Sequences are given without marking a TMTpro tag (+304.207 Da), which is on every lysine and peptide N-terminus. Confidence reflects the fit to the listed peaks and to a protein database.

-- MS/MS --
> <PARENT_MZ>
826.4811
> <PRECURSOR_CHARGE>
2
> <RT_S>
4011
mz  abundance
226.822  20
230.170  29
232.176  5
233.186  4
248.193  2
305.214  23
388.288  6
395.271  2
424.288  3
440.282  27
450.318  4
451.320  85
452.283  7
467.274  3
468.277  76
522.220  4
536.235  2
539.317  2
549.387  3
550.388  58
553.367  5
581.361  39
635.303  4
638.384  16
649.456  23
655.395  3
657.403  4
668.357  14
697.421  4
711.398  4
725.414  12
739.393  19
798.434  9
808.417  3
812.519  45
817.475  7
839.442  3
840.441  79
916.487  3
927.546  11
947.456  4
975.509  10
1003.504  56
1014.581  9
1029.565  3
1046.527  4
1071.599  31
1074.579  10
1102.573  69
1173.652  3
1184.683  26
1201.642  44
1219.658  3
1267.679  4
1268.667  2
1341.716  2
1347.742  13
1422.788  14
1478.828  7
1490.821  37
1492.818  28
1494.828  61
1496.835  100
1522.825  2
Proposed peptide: YLGSDYVVK
Probability: 99%
Molecular formula: C65[13C]14H124N12[15N]4O21; Matched intensity: 63%; Bond coverage: 8 of 8; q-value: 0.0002; Stretches of unproven order: none
Peak identities:
- 451.320: y_1
- 550.388: y_2
- 649.456: y_3
- 812.519: y_4
- 927.546: y_5
- 1014.581: y_6
- 1071.599: y_7
- 1184.683: y_8
- 468.277: b_1
- 581.361: b_2
- 638.384: b_3
- 725.414: b_4
- 840.441: b_5
- 1003.504: b_6
- 1102.573: b_7
- 1201.642: b_8
- 440.282: a_1
- 553.367: a_2
- 697.421: a_4
- 975.509: a_6
- 1074.579: a_7
- 1173.652: a_8
- 817.475: precursor-H2O^2+
- 305.214: cleaved tag

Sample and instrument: The proteins underwent trypsin digestion. Instrument of acquisition: Orbitrap Fusion Lumos.